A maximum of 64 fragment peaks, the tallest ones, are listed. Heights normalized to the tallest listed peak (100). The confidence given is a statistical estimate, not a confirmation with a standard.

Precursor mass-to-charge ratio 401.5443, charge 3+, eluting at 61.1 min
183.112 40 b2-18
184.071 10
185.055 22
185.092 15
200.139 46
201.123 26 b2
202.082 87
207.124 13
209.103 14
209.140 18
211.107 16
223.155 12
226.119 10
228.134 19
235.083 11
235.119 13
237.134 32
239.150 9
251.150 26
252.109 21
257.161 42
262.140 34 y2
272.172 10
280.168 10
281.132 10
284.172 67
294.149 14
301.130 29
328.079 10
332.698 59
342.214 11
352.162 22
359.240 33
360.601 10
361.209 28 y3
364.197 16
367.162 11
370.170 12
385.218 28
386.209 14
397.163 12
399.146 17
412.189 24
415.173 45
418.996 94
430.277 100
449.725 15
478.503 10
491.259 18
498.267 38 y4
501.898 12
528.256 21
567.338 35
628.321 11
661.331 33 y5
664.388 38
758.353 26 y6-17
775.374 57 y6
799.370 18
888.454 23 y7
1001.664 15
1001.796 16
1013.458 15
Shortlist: {"LSNLNYHVDK": "high, 99%"}
Mods: none
Formula: C53H83N15O17
Calculated mass: 1201.6091 Da
Error: +1.6 ppm
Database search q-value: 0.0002
Taxon: Chlorobaculum tepidum
Measured neutral mass: 1201.611 Da
Residues the ladder does not order: L1-S2, D9-K10

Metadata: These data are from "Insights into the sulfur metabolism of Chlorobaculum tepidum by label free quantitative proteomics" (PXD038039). Sample species: Chlorobaculum tepidum TLS. Recorded for this sample: material: whole cell lysate; time: 20 hours post incubation. Cleavage enzyme: trypsin. The fragments were produced by HCD.